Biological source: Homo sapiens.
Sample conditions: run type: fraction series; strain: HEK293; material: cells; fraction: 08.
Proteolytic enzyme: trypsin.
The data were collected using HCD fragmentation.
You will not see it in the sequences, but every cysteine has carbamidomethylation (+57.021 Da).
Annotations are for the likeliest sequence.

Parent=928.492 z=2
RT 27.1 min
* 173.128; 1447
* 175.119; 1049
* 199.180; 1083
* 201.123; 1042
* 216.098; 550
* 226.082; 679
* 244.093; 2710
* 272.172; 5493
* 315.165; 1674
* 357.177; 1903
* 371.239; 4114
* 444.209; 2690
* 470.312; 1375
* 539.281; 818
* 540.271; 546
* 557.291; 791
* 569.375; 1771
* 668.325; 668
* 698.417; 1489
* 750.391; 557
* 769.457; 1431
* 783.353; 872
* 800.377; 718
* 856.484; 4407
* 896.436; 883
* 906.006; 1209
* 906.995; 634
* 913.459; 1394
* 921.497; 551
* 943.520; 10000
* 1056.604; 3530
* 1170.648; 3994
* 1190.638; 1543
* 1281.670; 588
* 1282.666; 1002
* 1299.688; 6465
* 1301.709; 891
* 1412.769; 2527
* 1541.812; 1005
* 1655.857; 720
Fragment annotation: 175.119 [y1+ +R] | 272.172 [y2+ +P] | 371.239 [y3+ +V] | 470.312 [y4+ +V] | 569.375 [y5+ +V] | 698.417 [y6+ +E] | 769.457 [y7+ +A] | 856.484 [y8+ +S] | 943.520 [y9+ +S] | 1056.604 [y10+ +L] | 1170.648 [y11+ +N] | 1299.688 [y12+ +Q[+0.9840]] | 1412.769 [y13+ +L] | 1541.812 [y14+ +E] | 1655.857 [y15+ +N] | 201.123 [b2+ +TV] | 315.165 [b3+ +N] | 444.209 [b4+ +E] | 557.291 [b5+ +L] | 800.377 [b7+ +Q[+0.9840]N] | 913.459 [b8+ +L] | 1281.670 [y12-H2O+] | 1282.666 [y12-NH3+] | 539.281 [b5-H2O+] | 540.271 [b5-NH3+] | 668.325 [b6-H2O+] | 783.353 [b7-NH3+] | 896.436 [b8-NH3+] | 173.128 [a2+] | 216.098 [internal NE-CO] | 226.082 [internal NE-H2O] | 244.093 [internal NE] | 357.177 [internal NEL]
Sequence: TVNELQ[+0.9840]NLSSAEVVVPR 0.99
Modified residues: deamidation on Q6; Chemical formula: C79H134N22O29; Matched intensity: 92%; Protein match: Insulin-like growth factor 2 mRNA-binding protein 3 (IGF2BP3, O00425); Location: 509-525; Species: Homo sapiens; Neutral mass: 1854.969 Da; Order taken from the database: T1-V2